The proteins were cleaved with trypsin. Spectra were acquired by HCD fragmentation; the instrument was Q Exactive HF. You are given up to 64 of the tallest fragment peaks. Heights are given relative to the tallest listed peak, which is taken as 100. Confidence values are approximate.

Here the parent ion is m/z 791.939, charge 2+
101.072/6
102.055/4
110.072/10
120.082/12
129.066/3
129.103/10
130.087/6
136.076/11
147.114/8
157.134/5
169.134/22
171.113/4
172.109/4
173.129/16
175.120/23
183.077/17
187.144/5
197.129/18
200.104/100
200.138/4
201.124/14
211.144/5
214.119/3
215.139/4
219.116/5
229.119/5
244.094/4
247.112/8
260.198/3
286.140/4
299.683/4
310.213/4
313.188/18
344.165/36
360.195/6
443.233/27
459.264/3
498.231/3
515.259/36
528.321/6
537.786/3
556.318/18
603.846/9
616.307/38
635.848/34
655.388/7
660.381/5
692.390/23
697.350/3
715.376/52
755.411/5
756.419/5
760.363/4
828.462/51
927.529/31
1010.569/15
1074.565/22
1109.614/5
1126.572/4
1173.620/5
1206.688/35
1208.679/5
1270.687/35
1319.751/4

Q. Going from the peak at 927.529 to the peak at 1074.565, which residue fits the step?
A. A residue mass of 147.035, that of methionine (M) with oxidation, matches the observed gap of 147.036.

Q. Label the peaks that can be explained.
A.
ion	m/z
y1 +R	175.120
y4 +PQD	515.259
y5 +T	616.307
y6 +V	715.376
y7 +I	828.462
y8 +V	927.529
y9 +M[+15.9949]	1074.565
y9^2	537.786
y11 +PV	1270.687
y11^2	635.848
y12^2 +L	692.390
y13^2 +Q	756.419
b2 +AQ	200.104
b3 +L	313.188
b7	755.411
y4-NH3	498.231
y9-CH4SO	1010.569
y11-CH4SO	1206.688
y11-CH4SO^2	603.846
b2-NH3	183.077
a2	172.109
internal PV-CO	169.134
internal VT-CO	173.129
internal PV	197.129
internal VT	201.124
internal LP	211.144
internal VM[+15.9949]-CO	219.116
internal QD	244.094
internal VM[+15.9949]	247.112
internal LPV	310.213
internal PVM[+15.9949]	344.165
internal M[+15.9949]VI	360.195
internal PVM[+15.9949]V	443.233
internal VM[+15.9949]VI	459.264
internal PVM[+15.9949]VI	556.318
internal PVM[+15.9949]VIV	655.388
Imm-Q	101.072

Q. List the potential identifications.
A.
* AQLPVM[+15.9949]VIVTPQDR (very strong)

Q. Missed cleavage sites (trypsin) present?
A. There are none.

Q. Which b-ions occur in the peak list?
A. b2, b3 and b7.

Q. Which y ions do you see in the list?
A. y1, y4, y5, y6, y7, y8, y9, y11, y12 and y13.